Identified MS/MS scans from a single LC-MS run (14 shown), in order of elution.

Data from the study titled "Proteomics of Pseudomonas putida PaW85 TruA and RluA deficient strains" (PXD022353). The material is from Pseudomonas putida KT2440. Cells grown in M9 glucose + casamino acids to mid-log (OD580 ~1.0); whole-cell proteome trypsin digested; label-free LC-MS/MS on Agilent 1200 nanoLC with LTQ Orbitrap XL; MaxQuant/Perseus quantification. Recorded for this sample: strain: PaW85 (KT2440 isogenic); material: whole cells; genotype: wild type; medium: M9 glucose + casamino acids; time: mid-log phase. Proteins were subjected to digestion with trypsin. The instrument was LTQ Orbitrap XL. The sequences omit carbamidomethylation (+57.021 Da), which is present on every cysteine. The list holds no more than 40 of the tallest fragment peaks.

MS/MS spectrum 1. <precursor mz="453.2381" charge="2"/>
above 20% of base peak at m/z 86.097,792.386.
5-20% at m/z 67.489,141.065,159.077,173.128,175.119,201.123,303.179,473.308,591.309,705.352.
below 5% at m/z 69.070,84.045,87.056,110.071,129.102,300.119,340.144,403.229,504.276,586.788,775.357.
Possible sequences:
* ISNSTVER - 0.99
Peak identities:
m/z 175.12: y(1)
m/z 403.23: y(3)
m/z 504.28: y(4)
m/z 591.31: y(5)
m/z 705.35: y(6)
m/z 792.39: y(7)
m/z 201.12: b(2)
m/z 775.36: y(7)-NH3
m/z 173.13: a(2)
m/z 84.05: E-H2O immonium
m/z 86.10: L/I immonium
m/z 87.06: N immonium

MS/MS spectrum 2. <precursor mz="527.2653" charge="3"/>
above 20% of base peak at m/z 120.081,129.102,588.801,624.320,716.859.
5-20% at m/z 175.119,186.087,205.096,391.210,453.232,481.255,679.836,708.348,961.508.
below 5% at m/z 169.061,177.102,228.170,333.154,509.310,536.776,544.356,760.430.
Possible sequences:
* FGQASQSNTDKQLR - 0.99
Peak identities:
m/z 175.12: y(1)
m/z 544.36: y(4)
m/z 760.43: y(6)
m/z 961.51: y(8)
m/z 481.26: y(8)²⁺
m/z 588.80: y(10)²⁺
m/z 624.32: y(11)²⁺
m/z 716.86: y(13)²⁺
m/z 205.10: b(2)
m/z 333.15: b(3)
m/z 536.78: y(9)-NH3²⁺
m/z 679.84: y(12)-NH3²⁺
m/z 708.35: y(13)-NH3²⁺
m/z 177.10: a(2)
m/z 186.09: int(GQ)
m/z 120.08: F immonium

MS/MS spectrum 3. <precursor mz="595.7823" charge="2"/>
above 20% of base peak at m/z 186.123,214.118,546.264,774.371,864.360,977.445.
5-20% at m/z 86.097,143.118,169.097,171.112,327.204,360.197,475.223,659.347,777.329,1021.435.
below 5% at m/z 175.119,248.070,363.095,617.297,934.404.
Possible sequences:
* NVLSCEQGGAR - 0.99
Peak identities:
m/z 175.12: y(1)
m/z 360.20: y(4)
m/z 617.30: y(6)
m/z 777.33: y(7)
m/z 864.36: y(8)
m/z 977.45: y(9)
m/z 214.12: b(2)
m/z 327.20: b(3)
m/z 186.12: a(2)
m/z 248.07: int(SC)
m/z 86.10: L/I immonium

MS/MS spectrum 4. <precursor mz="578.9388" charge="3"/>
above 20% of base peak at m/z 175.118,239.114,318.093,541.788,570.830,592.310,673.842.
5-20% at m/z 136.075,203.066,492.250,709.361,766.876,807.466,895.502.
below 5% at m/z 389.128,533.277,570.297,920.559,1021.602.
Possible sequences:
* SDDAYTPGGLAGSRPDR - 0.90
Peak identities:
m/z 175.12: y(1)
m/z 541.79: y(11)²⁺
m/z 592.31: y(12)²⁺
m/z 673.84: y(13)²⁺
m/z 709.36: y(14)²⁺
m/z 766.88: y(15)²⁺
m/z 203.07: b(2)
m/z 318.09: b(3)
m/z 389.13: b(4)
m/z 533.28: y(11)-NH3²⁺
m/z 136.08: Y immonium

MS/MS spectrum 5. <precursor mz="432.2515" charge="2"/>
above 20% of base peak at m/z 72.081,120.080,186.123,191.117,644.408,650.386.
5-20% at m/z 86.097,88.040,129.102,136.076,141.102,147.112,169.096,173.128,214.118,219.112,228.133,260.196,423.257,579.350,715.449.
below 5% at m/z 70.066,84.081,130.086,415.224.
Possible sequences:
* NVAGVYLK - 0.99
Peak identities:
m/z 147.11: y(1)
m/z 260.20: y(2)
m/z 423.26: y(3)
m/z 579.35: y(5)
m/z 650.39: y(6)
m/z 214.12: b(2)
m/z 129.10: y(1)-H2O
m/z 130.09: y(1)-NH3
m/z 186.12: a(2)
m/z 228.13: int(VAG)
m/z 72.08: V immonium
m/z 84.08: K-NH3 immonium
m/z 86.10: L/I immonium
m/z 136.08: Y immonium

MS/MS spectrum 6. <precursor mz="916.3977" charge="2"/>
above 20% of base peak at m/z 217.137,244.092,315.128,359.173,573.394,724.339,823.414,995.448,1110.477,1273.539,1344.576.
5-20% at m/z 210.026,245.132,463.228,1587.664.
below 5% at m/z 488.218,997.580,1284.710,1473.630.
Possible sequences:
* MINEAYDGDVNFSNSR - 0.99
Peak identities:
m/z 463.23: y(4)
m/z 724.34: y(6)
m/z 823.41: y(7)
m/z 995.45: y(9)
m/z 1110.48: y(10)
m/z 1273.54: y(11)
m/z 1344.58: y(12)
m/z 1473.63: y(13)
m/z 1587.66: y(14)
m/z 245.13: b(2)
m/z 359.17: b(3)
m/z 488.22: b(4)
m/z 217.14: a(2)
m/z 244.09: int(NE)
m/z 315.13: int(NEA)

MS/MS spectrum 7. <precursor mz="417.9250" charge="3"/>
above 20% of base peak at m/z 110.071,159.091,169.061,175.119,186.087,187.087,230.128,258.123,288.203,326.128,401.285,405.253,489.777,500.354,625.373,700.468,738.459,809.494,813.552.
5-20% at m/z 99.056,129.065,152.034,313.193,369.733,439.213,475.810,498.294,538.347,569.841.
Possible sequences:
* LGMHITVVILR - 0.99
Peak identities:
m/z 175.12: y(1)
m/z 288.20: y(2)
m/z 401.29: y(3)
m/z 500.35: y(4)
m/z 700.47: y(6)
m/z 813.55: y(7)
m/z 475.81: y(8)²⁺
m/z 569.84: y(10)²⁺
m/z 439.21: b(4)
m/z 326.13: int(GMH)
m/z 110.07: H immonium
Probable co-eluting peptide: GQAWALSHLLR (3+, m/z 417.90): b(2) 186.09, y(4) 538.35, y(5) 625.37, y(6) 738.46, y(7) 809.49

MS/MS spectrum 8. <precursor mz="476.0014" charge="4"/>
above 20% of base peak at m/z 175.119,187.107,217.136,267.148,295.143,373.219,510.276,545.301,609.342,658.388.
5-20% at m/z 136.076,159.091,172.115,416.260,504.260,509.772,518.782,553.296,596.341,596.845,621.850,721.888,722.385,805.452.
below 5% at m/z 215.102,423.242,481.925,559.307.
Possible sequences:
* MLDVAEHFLHVVHPTR - 0.90
Peak identities:
m/z 175.12: y(1)
m/z 373.22: y(3)
m/z 510.28: y(4)
m/z 609.34: y(5)
m/z 423.24: y(7)²⁺
m/z 621.85: y(10)²⁺
m/z 721.89: y(12)²⁺
m/z 217.14: a(2)
m/z 722.39: y(12)²⁺ M+1

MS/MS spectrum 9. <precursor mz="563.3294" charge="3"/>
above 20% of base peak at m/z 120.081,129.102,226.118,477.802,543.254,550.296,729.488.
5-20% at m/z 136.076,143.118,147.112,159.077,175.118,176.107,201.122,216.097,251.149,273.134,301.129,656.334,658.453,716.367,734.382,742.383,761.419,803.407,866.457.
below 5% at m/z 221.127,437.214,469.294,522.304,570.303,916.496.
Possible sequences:
* IHEGLPSPQALTLALK - 0.90
Peak identities:
m/z 147.11: y(1)
m/z 658.45: y(6)
m/z 729.49: y(7)
m/z 477.80: y(9)²⁺
m/z 251.15: b(2)
m/z 437.21: b(4)
m/z 550.30: b(5)
m/z 734.38: b(7)
m/z 129.10: y(1)-H2O
m/z 469.29: y(9)-NH3²⁺
m/z 716.37: b(7)-H2O
m/z 522.30: a(5)

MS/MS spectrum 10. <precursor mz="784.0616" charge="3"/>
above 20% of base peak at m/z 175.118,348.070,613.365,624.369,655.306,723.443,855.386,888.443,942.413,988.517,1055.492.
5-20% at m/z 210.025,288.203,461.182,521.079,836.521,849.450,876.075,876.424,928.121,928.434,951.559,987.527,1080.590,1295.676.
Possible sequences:
* KGDPLIVLDESQLSAEYESTR - 0.99
Peak identities:
m/z 175.12: y(1)
m/z 655.31: y(5)
m/z 855.39: y(7)
m/z 942.41: y(8)
m/z 1055.49: y(9)
m/z 624.37: b(6)
m/z 723.44: b(7)
m/z 836.52: b(8)
m/z 951.56: b(9)
m/z 1080.59: b(10)
m/z 1295.68: b(12)

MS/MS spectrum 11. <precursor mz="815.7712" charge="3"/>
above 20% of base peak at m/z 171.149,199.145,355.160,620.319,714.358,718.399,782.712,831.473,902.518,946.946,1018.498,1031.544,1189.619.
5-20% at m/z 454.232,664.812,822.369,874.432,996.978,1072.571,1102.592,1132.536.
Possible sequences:
* VVVEKPFGTDLASAEALNACLLK - 0.90
Peak identities:
m/z 718.40: y(6)
m/z 831.47: y(7)
m/z 902.52: y(8)
m/z 1031.54: y(9)
m/z 1102.59: y(10)
m/z 1189.62: y(11)
m/z 199.15: b(2)
m/z 1072.57: b(10)
m/z 171.15: a(2)

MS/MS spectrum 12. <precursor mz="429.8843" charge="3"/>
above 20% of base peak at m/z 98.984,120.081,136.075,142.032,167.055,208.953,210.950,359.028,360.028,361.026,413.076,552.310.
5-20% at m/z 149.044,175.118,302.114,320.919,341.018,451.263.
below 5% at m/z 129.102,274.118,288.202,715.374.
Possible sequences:
* GTDWLYTYLR - 0.99
Peak identities:
m/z 175.12: y(1)
m/z 288.20: y(2)
m/z 451.26: y(3)
m/z 552.31: y(4)
m/z 715.37: y(5)
m/z 136.08: Y immonium

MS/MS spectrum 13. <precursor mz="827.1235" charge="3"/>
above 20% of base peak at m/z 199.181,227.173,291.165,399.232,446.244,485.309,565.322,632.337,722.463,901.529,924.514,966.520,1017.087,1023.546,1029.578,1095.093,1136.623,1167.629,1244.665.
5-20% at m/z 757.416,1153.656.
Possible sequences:
* RIEPLIEDGLVDEVLRPLMSGK - 0.85
* RIEPLIEDGLVDEVIRPLMSGK - 0.15
I/L variants: identical fragment masses.
Peak identities (best match):
m/z 291.17: y(3)
m/z 632.34: y(6)
m/z 901.53: y(8)
m/z 565.32: y(10)²⁺
m/z 1244.67: y(11)
m/z 757.42: y(14)²⁺
m/z 399.23: b(3)
m/z 722.46: b(6)
m/z 966.52: b(8)
m/z 1023.55: b(9)
m/z 1136.62: b(10)
m/z 924.51: b(16)²⁺
m/z 1029.58: b(18)²⁺
m/z 1095.09: b(19)²⁺
m/z 199.18: int(LI-CO)
m/z 227.17: int(LI)

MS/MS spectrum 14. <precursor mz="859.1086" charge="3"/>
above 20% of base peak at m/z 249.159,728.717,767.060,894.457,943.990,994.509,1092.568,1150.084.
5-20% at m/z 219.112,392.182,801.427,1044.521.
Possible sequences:
* LYDPVTVADKAAEDAMRELIQAR - 0.90
Peak identities:
m/z 801.43: y(14)²⁺
m/z 894.46: y(16)²⁺
m/z 943.99: y(17)²⁺
m/z 994.51: y(18)²⁺
m/z 1092.57: y(20)²⁺
m/z 728.72: y(20)³⁺
m/z 1150.08: y(21)²⁺
m/z 767.06: y(21)³⁺
m/z 392.18: b(3)
m/z 249.16: a(2)